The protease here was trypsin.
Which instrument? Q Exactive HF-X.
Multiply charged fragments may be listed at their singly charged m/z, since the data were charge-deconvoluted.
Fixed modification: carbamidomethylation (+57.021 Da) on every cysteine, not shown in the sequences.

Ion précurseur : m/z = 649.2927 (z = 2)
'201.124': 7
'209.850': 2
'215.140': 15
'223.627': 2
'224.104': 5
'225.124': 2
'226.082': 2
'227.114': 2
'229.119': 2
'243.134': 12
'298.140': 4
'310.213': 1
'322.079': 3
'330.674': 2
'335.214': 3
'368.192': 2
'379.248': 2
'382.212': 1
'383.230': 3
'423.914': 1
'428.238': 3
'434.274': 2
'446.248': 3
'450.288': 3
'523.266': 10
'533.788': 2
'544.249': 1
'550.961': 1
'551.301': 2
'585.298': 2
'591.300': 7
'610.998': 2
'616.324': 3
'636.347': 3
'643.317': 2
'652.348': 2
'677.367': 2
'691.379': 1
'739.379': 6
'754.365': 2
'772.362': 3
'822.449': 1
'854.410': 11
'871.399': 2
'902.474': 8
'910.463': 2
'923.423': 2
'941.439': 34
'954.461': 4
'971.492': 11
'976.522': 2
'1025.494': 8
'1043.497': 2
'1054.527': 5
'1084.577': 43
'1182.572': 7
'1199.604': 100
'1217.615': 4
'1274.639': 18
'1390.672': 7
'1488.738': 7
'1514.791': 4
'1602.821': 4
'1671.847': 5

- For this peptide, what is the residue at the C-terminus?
  Arginine, written R.

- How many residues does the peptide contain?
  The peptide has 10 residues.

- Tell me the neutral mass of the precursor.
  Taking the proton mass 1.00728 off the m/z and then multiplying by 2 gives 1296.571 Da.

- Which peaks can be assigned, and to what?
  446.248 (y3 +RDR) | 330.674 (y5++ +VD) | 902.474 (y7 +LE) | 1182.572 (y9 +LS[+79.9663]) | 229.119 (b2 +DL) | 428.238 (y3-H2O) | 544.249 (y4-NH3) | 643.317 (y5-NH3) | 772.362 (y6-NH3) | 971.492 (y8-H3PO4) | 1084.577 (y9-H3PO4) | 298.140 (b3-H3PO4) | 754.365 (b7-H3PO4) | 910.463 (b8-H3PO4) | 1025.494 (b9-H3PO4) | 201.124 (a2)

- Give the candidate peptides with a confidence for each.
  DLS[+79.9663]LEVDRDR (99%)